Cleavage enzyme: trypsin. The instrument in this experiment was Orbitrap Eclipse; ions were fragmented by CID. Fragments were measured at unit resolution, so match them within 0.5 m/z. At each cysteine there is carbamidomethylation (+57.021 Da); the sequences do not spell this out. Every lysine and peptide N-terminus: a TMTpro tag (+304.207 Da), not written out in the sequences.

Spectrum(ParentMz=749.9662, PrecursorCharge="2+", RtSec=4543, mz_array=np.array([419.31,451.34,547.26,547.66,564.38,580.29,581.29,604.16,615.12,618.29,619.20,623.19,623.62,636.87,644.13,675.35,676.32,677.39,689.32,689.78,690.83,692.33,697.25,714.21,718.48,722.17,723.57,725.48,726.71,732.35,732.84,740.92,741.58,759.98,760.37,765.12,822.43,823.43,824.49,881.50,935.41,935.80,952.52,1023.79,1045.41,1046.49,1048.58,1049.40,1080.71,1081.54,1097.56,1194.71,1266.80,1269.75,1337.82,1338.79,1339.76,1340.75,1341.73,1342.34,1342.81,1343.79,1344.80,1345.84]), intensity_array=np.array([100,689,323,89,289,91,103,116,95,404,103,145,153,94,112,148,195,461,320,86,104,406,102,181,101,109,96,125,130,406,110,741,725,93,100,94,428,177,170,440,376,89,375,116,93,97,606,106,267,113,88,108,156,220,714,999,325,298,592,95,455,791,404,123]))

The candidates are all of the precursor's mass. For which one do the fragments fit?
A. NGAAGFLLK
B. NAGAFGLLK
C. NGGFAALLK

Choice A (NGAAGFLLK).

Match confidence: confident, 99%
Ion assignments: 740.92: prec-H2O++; 451.34: y1; 1048.58: b8; 677.39: y3; 881.50: y5; 822.43: b6; 618.29: b4; 935.41: b7; 952.52: y6; 547.26: b3; 564.38: y2; 1080.71: y8; 823.43: b6 isotope; 824.49: y4; 675.35: b5; 1081.54: y8 isotope; 1049.40: b8 isotope; 619.20: b4 isotope; 419.31: b1